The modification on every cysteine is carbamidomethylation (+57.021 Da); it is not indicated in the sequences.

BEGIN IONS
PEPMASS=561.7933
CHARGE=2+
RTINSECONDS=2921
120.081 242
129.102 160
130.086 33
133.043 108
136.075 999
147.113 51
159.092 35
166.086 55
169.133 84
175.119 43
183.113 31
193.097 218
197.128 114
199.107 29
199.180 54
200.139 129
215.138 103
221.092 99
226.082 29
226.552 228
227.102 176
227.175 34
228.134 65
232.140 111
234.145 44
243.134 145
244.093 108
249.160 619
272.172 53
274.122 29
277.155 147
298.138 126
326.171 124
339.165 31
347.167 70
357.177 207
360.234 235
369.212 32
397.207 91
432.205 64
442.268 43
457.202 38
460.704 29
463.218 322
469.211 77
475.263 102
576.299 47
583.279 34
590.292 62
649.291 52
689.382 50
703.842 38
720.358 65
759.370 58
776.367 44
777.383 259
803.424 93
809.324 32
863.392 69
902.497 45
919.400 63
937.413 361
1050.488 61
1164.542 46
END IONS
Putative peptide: GYVNINDISK
Est. probability: 95%
Formula: C49H79N13O17
Matched intensity: 25%
Backbone bonds with an ion: 6 of 9
Source protein: PpiC domain-containing protein (Ferpe_0049, H9U9L8)
Protein's organism: Fervidobacterium pennivorans
Specificity: one end was not made by the enzyme
Order taken from the database: G1-Y2, N6-I8
Annotated peaks:
* 129.102 = y1-18
* 130.086 = y1-17
* 136.075 = Y immonium
* 147.113 = y1
* 193.097 = a2
* 221.092 = b2
* 234.145 = y2
* 457.202 = internal-NIND
* 576.299 = y5
* 689.382 = y6
* 803.424 = y7
* 902.497 = y8

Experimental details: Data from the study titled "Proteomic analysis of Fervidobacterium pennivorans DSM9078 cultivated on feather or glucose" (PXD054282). Sample source (organism): Fervidobacterium pennivorans DSM 9078. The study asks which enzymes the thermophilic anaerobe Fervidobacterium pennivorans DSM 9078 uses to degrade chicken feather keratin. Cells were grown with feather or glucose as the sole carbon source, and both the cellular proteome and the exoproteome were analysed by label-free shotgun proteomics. Conditions of this sample: strain: DSM 9078; genome: CP003260. Protease: trypsin. For these measurements the instrument was Orbitrap Exploris 480.